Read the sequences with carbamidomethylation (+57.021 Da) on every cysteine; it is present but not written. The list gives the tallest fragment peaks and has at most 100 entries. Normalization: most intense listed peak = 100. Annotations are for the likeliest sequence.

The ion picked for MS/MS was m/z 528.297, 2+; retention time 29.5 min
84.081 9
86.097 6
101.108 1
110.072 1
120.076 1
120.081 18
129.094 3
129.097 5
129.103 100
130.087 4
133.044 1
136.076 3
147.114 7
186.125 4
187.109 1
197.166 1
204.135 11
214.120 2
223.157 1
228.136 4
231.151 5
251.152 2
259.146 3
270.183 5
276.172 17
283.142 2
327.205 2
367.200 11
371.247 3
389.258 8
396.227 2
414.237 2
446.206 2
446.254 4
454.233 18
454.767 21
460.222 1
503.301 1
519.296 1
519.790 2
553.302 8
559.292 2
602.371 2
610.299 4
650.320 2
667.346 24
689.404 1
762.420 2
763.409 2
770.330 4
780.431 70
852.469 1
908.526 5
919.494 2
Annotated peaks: 147.114 = y1+, 204.135 = y2+, 367.200 = y3+, 454.233 = y4+, 553.302 = y5+, 667.346 = y6+, 780.431 = y7+, 908.526 = y8+, 454.767 = y8++, 276.172 = b2+, 389.258 = b3+, 503.301 = b4+, 602.371 = b5+, 689.404 = b6+, 852.469 = b7+, 129.103 = y1-H2O+, 130.087 = y1-NH3+, 186.125 = y2-H2O+, 187.109 = y2-NH3+, 650.320 = y6-NH3+, 762.420 = y7-H2O+, 763.409 = y7-NH3+, 446.254 = y8-NH3++, 259.146 = b2-NH3+, 371.247 = b3-H2O+, 519.296 = parent-H2O++, 519.790 = parent-NH3++, 214.120 = int. NV, 228.136 = int. LN, 327.205 = int. LNV, 414.237 = int. LNVS, 84.081 = imm K-NH3, 86.097 = imm L/I, 101.108 = imm K, 120.081 = imm F, 136.076 = imm Y
Putative peptide: FKLNVSYGK (prob. 0.99)
Calculated mass: 1054.5811 Da
Bond coverage: 8 of 8
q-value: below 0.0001
Measured neutral mass: 1054.579 Da
Order not shown by the fragments: none

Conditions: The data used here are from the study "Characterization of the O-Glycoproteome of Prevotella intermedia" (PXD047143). The sample derives from Prevotella intermedia ATCC 25611 = DSM 20706. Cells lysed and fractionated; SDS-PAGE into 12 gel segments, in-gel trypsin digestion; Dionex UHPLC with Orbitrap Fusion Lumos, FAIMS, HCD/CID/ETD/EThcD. The sample: strain: ATCC 25611. Cleaved with trypsin. Source instrument: Orbitrap Fusion Lumos.